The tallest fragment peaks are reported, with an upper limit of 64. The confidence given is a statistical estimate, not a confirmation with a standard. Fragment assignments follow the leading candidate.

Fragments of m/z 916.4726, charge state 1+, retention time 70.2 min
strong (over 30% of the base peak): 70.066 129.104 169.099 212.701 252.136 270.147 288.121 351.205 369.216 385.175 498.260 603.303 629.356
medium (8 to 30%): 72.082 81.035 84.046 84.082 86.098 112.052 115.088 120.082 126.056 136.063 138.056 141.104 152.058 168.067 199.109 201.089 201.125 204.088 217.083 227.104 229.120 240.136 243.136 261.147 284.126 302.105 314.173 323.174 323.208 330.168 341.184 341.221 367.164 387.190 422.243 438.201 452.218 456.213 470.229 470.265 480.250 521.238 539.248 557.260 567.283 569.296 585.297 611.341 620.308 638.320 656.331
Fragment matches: y2+ = 261.147; y6+ = 629.356; b2+ = 217.083; b3+ = 288.121; b4+ = 385.175; b5+ = 456.213; b6+ = 557.260; b7+ = 656.331; y2-H2O+ = 243.136; y6-H2O+ = 611.341; b4-H2O+ = 367.164; b5-H2O+ = 438.201; b6-H2O+ = 539.248; b7-H2O+ = 638.320; internal APA = 240.136; internal PAT-H2O = 252.136; internal PAT = 270.147; internal TVE = 330.168; internal APAT = 341.184; internal PATV = 369.216; internal PATVE = 498.260; immonium P = 70.066; immonium V = 72.082; immonium E-H2O = 84.046; immonium L/I = 86.098
Interpretation: SEAPATVEL - firm, 99%
Error: +11.3 ppm
Explained intensity: 49%
Backbone bonds with an ion: 6 of 8
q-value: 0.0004
Organism: Homo sapiens
Neutral mass: 915.465 Da
Residues the ladder does not order: S1-E2, E8-L9

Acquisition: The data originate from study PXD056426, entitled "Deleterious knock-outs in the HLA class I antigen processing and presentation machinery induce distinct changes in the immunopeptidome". Sample origin: Homo sapiens. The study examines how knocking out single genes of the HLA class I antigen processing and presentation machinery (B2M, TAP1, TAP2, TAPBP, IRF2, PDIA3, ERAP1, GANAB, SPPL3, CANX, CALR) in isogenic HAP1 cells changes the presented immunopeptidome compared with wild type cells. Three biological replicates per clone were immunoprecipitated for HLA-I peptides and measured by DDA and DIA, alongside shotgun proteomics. Recorded for this sample: strain: HAP1; material: cultured cells; extract: HLA class I immunopeptides (W6/32 immunoprecipitation). No protease was added before measurement. Acquisition details: instrument Q Exactive HF, fragmentation HCD.